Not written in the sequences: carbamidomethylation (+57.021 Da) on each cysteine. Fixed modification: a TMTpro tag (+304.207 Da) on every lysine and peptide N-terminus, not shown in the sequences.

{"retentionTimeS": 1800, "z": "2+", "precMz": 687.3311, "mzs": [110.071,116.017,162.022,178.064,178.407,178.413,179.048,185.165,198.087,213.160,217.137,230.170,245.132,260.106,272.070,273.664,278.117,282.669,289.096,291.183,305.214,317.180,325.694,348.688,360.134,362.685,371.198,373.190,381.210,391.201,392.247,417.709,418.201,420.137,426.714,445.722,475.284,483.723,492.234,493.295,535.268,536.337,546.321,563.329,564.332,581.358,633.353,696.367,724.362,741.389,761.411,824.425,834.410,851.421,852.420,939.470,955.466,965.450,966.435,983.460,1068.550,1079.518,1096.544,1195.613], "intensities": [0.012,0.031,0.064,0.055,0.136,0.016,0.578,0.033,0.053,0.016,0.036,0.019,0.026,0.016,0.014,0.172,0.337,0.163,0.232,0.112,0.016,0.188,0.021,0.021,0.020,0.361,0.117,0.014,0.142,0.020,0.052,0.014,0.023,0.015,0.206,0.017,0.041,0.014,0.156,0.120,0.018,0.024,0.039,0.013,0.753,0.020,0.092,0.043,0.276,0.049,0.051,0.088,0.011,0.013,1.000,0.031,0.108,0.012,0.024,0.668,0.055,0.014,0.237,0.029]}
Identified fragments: 179.05 y1; 185.17 int(LV-CO); 213.16 int(LV); 217.14 int(ML-CO); 245.13 int(ML); 260.11 y2-H2O; 278.12 y2; 289.10 int(CQ); 305.21 tag ion; 360.13 int(ACQ); 373.19 y3-H2O; 391.20 y3; 392.25 b1; 420.14 int(CQM); 475.28 b2-H2O; 493.30 b2; 536.34 a3; 546.32 b3-H2O; 564.33 b3; 696.37 a4; 724.36 b4; 824.43 a5; 834.41 b5-H2O; 852.42 b5; 955.47 a6; 965.45 b6-H2O; 966.44 b6-NH3; 983.46 b6; 1068.55 a7; 1079.52 b7-NH3; 1096.54 b7; 1195.61 b8
Likeliest peptide: STACQMLVC (almost certain)
Mods: only the fixed ones
Backbone bonds with an ion: 8 of 8
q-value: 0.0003
Protein match: Importin-5 (IPO5, O00410)
Location: 679-687
Precursor neutral mass: 1372.648 Da
Specificity: one end was not made by the enzyme

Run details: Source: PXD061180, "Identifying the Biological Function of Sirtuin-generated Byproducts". The material is from Homo sapiens. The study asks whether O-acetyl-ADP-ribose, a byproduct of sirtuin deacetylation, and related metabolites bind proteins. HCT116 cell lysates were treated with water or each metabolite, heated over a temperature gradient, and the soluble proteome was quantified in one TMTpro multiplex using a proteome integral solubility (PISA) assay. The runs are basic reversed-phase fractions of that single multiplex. Sample details: strain: HCT116; material: cell lysate; extract: soluble fraction after 48-58 °C heat gradient; multiplexed treatments: water control, O-acetyl-ADP-ribose, ADP-ribose, nicotinamide, NAD, AMP (1 mM each). The digestion used trypsin. Instrument: Orbitrap Fusion Lumos; fragmentation: HCD.